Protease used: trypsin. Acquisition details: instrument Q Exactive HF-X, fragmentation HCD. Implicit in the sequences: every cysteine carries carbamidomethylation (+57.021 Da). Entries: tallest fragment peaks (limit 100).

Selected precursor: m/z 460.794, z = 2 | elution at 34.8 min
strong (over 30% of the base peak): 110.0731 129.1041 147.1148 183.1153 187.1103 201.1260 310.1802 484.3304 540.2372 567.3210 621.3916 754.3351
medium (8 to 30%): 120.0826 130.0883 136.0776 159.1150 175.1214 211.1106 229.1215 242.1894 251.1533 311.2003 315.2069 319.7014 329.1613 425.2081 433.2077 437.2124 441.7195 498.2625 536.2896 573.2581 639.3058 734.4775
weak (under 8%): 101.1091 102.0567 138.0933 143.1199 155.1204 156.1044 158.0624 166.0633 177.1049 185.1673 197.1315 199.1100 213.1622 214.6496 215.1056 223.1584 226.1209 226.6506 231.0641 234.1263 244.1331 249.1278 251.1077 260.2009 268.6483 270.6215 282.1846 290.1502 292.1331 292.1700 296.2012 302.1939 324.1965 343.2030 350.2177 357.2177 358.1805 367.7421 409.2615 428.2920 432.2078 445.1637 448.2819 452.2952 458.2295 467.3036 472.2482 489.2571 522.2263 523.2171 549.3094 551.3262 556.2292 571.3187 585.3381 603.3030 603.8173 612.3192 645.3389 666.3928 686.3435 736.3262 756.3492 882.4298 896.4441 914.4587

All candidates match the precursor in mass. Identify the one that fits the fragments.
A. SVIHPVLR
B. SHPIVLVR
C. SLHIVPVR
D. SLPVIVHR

SVIHPVLR, option A.

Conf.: 0.95
Fragment annotation: y1 = 175.1214; y4 = 484.3304; y5 = 621.3916; y5(2+) = 311.2003; y6 = 734.4775; y6(2+) = 367.7421; b2 = 187.1103; y4-NH3 = 467.3036; b3-H2O = 282.1846; a2 = 159.1150; Imm-H = 110.0731